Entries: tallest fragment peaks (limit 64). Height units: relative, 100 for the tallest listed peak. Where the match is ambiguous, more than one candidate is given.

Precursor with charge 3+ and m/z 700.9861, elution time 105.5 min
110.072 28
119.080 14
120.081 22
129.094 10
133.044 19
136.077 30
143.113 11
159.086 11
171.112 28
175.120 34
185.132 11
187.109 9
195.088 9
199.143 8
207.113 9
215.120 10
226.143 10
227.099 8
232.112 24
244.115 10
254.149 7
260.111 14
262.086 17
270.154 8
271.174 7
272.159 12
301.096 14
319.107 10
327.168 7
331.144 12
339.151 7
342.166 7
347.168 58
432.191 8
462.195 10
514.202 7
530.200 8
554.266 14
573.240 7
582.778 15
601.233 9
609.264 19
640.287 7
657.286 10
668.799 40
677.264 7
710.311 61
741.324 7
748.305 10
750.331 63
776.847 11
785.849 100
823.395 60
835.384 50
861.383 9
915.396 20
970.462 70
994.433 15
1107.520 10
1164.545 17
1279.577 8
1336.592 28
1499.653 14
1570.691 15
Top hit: LGTC(cam)VAYGDGHFITFDGDR [confident]
Mods: carbamidomethylation on C4
Chemical formula: C92H133N25O30S
Calculated monoisotopic mass: 2099.9371 Da
Precursor mass error: -0.3 ppm
Intensity explained: 79%
Bond coverage: 16 of 18
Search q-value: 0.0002
Observed mass: 2099.936 Da
Termini: one end was not made by the enzyme
What each peak is:
- 110.072: imm H
- 120.081: imm F
- 133.044: imm C(cam)
- 136.077: imm Y
- 171.112: b2
- 175.120: y1
- 195.088: int GH
- 254.149: b3-H2O
- 262.086: int TC(cam)
- 272.159: b3
- 301.096: int GTC(cam)-H2O
- 319.107: int GTC(cam)
- 331.144: int C(cam)VA
- 347.168: y3
- 432.191: b4
- 462.195: y4
- 554.266: y9^2
- 582.778: y10^2
- 609.264: y5
- 640.287: y11^2
- 668.799: y12^2
- 710.311: y6
- 741.324: y13-H2O^2
- 750.331: y13^2
- 776.847: y14-H2O^2
- 785.849: y14^2
- 823.395: y7
- 835.384: y15^2
- 915.396: y16^2
- 970.462: y8
- 994.433: b10
- 1107.520: y9
- 1164.545: y10
- 1279.577: y11
- 1336.592: y12
- 1499.653: y13
- 1570.691: y14

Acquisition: Derived from Homo sapiens. Conditions of this sample: material: saliva. The proteins underwent trypsin digestion. Which instrument? Q Exactive.